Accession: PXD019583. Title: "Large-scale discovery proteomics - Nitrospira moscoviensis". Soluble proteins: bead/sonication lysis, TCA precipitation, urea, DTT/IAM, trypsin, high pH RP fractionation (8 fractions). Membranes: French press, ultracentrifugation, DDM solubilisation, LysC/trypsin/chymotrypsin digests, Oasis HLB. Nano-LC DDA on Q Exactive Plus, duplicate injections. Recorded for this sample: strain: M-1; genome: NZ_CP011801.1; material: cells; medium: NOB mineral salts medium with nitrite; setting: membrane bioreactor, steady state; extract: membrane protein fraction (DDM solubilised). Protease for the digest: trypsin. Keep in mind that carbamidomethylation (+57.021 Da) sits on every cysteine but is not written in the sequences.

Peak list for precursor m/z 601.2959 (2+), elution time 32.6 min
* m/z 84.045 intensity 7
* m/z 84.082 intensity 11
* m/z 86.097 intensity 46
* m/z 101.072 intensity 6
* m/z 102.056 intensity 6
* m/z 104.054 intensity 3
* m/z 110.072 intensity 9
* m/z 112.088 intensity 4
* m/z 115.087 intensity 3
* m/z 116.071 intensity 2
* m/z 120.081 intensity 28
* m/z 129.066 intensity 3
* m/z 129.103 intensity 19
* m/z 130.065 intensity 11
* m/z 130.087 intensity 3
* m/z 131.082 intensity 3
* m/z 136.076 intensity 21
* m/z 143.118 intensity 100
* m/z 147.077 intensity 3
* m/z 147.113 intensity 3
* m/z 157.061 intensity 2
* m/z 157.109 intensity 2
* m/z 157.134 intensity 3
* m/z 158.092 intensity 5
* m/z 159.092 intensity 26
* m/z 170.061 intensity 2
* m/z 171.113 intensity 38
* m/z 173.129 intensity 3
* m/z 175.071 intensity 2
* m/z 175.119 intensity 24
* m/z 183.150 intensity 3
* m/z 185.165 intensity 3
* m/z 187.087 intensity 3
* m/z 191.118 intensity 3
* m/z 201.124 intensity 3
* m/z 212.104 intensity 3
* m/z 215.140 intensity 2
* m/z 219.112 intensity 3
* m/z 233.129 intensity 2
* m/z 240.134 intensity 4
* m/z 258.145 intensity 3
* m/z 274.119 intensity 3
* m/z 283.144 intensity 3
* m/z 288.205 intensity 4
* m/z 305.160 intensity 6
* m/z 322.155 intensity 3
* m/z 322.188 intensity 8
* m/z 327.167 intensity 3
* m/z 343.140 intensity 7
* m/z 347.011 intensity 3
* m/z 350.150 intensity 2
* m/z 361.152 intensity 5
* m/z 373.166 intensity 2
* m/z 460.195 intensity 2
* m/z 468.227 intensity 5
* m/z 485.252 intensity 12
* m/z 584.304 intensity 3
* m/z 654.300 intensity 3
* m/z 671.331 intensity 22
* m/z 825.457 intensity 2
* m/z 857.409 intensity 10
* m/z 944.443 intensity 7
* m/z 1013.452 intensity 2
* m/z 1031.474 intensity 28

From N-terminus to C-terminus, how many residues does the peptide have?
The peptide has 9 residues.

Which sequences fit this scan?
AVSSWWYFR
Conf.: 0.99

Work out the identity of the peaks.
* 112.088 = imm R-NH3
* 120.081 = imm F
* 136.076 = imm Y
* 143.118 = a2
* 147.077 = internal-SS-CO
* 157.061 = internal-SS-H2O
* 157.109 = y1-H2O
* 158.092 = y1-NH3
* 159.092 = imm W
* 171.113 = b2
* 175.071 = internal-SS
* 175.119 = y1
* 240.134 = b3-H2O
* 258.145 = b3
* 274.119 = internal-SW
* 305.160 = y2-NH3
* 322.155 = internal-WY-CO
* 322.188 = y2
* 327.167 = b4-H2O
* 343.140 = internal-SSW-H2O
* 350.150 = internal-WY
* 361.152 = internal-SSW
* 373.166 = internal-WW
* 468.227 = y3-NH3
* 485.252 = y3
* 654.300 = y4-NH3
* 671.331 = y4
* 857.409 = y5
* 944.443 = y6
* 1031.474 = y7